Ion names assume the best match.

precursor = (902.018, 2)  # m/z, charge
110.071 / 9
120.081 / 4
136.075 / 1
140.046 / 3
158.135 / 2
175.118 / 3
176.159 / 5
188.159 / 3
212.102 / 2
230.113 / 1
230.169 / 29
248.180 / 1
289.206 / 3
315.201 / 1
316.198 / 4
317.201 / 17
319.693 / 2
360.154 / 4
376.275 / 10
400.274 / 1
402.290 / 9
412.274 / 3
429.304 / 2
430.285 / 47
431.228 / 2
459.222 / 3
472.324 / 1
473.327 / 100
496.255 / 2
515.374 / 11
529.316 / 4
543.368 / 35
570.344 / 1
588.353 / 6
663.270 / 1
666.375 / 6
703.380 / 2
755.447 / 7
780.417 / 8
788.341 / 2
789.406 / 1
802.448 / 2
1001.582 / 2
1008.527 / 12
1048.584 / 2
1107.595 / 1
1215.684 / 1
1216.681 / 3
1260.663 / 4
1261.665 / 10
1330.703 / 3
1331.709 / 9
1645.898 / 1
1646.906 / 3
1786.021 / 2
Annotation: y1 at 376.275 | y2 at 473.327 | y3 at 588.353 | y4 at 703.380 | y5 at 802.448 | y7 at 1048.584 | y9 at 1260.663 | b1 at 317.201 | b2 at 430.285 | b3 at 543.368 | b5 at 755.447 | b7 at 1001.582 | b9 at 1215.684 | b10 at 1330.703 | y3-H2O at 570.344 | b2-H2O at 412.274 | a1 at 289.206 | a2 at 402.290 | a3 at 515.374 | PDF internal at 360.154 | PDFV internal at 459.222 | imm(F) at 120.081 | intact tag at 230.169
Suggested sequence: (tmt)-SLIPDFVVDDPK(tmt), secure, 99%
Formula: C78[13C]8H137N15[15N]2O24 | Intensity explained: 74% | Backbone bonds with an ion: 9 of 11 | Protein: DNA ligase (NEMVEDRAFT_v1g230001, A7SE93) | Position in protein: 716-727 | Neutral mass: 1802.021 Da | Residues whose order the peaks leave open: P4-D5, F6-V7

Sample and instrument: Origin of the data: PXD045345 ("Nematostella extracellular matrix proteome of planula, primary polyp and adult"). Species of origin: Nematostella vectensis. Conditions of this sample: material: decellularized mesoglea (extracellular matrix). Digest: trypsin. MS instrument: Q Exactive.